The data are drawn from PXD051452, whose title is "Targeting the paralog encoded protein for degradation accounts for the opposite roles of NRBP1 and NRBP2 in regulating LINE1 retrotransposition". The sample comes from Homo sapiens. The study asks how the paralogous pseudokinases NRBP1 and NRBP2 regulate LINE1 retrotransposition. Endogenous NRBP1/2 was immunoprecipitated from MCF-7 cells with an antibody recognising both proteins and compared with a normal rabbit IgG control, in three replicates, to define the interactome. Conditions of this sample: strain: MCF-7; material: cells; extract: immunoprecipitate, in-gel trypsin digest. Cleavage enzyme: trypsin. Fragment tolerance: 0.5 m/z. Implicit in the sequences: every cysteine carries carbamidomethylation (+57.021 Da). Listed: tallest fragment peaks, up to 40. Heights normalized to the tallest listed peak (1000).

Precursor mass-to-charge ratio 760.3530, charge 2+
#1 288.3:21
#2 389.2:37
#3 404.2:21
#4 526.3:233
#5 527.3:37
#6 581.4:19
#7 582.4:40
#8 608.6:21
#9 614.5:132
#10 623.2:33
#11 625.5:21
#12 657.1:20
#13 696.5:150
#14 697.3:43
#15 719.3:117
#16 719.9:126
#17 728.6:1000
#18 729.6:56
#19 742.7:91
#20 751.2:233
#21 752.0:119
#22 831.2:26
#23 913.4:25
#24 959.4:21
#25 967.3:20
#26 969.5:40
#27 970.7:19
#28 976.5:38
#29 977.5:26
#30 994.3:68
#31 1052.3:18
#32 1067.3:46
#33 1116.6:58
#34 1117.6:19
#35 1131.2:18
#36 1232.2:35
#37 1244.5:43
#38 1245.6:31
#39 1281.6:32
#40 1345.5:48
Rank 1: M(+15.99)QQM(+15.99)SEQVHTLR
Confidence: near certain
PTMs: oxidation on M1 and oxidation on M4
Chemical formula: C60H102N20O22S2
Matched intensity: 29%
Bonds covered: 8 of 11
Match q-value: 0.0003
From protein: Golgin subfamily A member 2 (GOLGA2, Q08379)
Neutral mass: 1518.691 Da
Assigned peaks: 288.3 (y2); 389.2 (y3); 404.2 (b3); 526.3 (y4); 527.3 (y4 isotope); 625.5 (y5); 751.2 (prec-H2O²⁺); 969.5 (y8); 970.7 (y8 isotope); 994.3 (b8); 1116.6 (y9); 1117.6 (y9 isotope); 1244.5 (y10); 1245.6 (y10 isotope); 1345.5 (b11)